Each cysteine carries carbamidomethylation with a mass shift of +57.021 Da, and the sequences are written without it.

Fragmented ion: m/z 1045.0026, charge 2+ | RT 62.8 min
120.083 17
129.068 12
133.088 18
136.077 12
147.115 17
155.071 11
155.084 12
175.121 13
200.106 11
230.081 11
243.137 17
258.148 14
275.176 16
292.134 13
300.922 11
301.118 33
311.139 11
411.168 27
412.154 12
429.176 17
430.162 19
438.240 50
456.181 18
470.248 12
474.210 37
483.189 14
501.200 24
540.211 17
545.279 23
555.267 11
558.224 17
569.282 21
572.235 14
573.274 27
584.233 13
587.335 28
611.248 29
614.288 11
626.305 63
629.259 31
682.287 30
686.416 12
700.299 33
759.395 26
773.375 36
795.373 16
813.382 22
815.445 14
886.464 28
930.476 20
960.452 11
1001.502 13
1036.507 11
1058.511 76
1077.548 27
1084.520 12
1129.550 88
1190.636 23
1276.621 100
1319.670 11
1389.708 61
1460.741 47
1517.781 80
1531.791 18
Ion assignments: 147.115 -> y1; 275.176 -> y2; 438.240 -> y3; 569.282 -> y4; 626.305 -> y5; 773.375 -> y6; 886.464 -> y7; 1058.511 -> y9; 1129.550 -> y10; 1276.621 -> y11; 1389.708 -> y12; 1460.741 -> y13; 1531.791 -> y14; 129.068 -> b2; 200.106 -> b3; 429.176 -> b6; 558.224 -> b7; 629.259 -> b8; 700.299 -> b9; 813.382 -> b10; 960.452 -> b11; 258.148 -> y2-NH3; 411.168 -> b6-H2O; 540.211 -> b7-H2O; 611.248 -> b8-H2O; 682.287 -> b9-H2O; 795.373 -> b10-H2O; 230.081 -> internal GGD; 292.134 -> internal YQ; 301.118 -> internal AGGD; 120.083 -> immonium F; 136.077 -> immonium Y
Proposed sequence: GAAGGDEAALFAGDLFGMYQK
How sure: very high
Competing matches: -
Mods: none | Chemical formula: C93H137N23O30S | Monoisotopic mass: 2087.9622 Da | Precursor error: +13.6 ppm | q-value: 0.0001 | Observed mass: 2087.991 Da
Apparently also in the isolation window: VGDGPFPTELFDEVGNQIR/2 at m/z 1045.53, with 175.121 -> y1; 573.274 -> b6; 587.335 -> y5; 815.445 -> y7; 930.476 -> y8; 1077.548 -> y9; 1190.636 -> y10; 1319.670 -> y11; 1517.781 -> y13

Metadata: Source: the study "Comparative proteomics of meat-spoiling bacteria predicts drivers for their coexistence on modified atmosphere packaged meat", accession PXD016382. The sample: material: bacterial cells; medium: meat simulation medium; time: exponential growth phase. The proteins had been digested by trypsin. The mass spectrometer used was Q Exactive HF-X, with HCD as the fragmentation method.